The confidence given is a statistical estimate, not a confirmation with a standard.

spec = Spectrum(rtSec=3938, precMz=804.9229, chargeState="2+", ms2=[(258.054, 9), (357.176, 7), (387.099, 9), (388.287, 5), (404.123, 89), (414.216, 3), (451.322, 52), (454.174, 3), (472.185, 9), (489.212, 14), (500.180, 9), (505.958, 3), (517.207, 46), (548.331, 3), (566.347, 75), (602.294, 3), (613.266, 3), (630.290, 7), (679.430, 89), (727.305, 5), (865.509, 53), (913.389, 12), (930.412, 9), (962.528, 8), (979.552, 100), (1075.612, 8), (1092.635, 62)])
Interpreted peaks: 451.322 is y1 +K(tmtpro), 566.347 is y2 +D, 679.430 is y3 +L, 865.509 is y4 +W, 979.552 is y5 +N, 1092.635 is y6 +I, 404.123 is b3 +C(cam)NE, 517.207 is b4 +I, 630.290 is b5 +I, 930.412 is b7 +NW, 548.331 is y2-H2O, 962.528 is y5-NH3, 1075.612 is y6-NH3, 258.054 is b2-NH3, 387.099 is b3-NH3, 500.180 is b4-NH3, 613.266 is b5-NH3, 727.305 is b6-NH3, 913.389 is b7-NH3, 489.212 is a4, 602.294 is a5, 357.176 is internal NEI, 414.216 is internal INW
Proposed peptide: C(cam)NEIINWLDK(tmtpro)
How sure: 0.99
Formula: C65[13C]7H114N16[15N]2O21S
Theoretical neutral mass: 1607.8302 Da
Cleavages seen: 7 of 9
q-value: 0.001
From protein: Heat shock cognate 71 kDa protein (HSPA8, P11142)
Position in protein: 574-583
Species: Homo sapiens
Residues whose order the peaks leave open: C1-E3

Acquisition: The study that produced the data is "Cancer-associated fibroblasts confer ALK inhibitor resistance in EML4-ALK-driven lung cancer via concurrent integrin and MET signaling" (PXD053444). Sample: Homo sapiens. The study asks how cancer-associated fibroblasts make EML4-ALK-driven non-small cell lung cancer cells resistant to ALK kinase inhibitors. Cell-type-specific labelling with amino acid precursors (CTAP) was combined with TMTpro 16-plex expression proteomics to compare cancer cells in monoculture and in coculture with fibroblasts, treated with vehicle (DMSO) or an ALK inhibitor, with 4 replicates each. All runs here are high-pH fractions of one multiplexed pool. The sample: run type: fraction series; extract: whole proteome (no phospho-enrichment); tmt channels: vehicle (DMSO) or ALK inhibitor (AL1), monoculture or coculture with fibroblasts, 4 replicates each; fraction: 12. The proteins were cleaved with trypsin. Spectra from Q Exactive.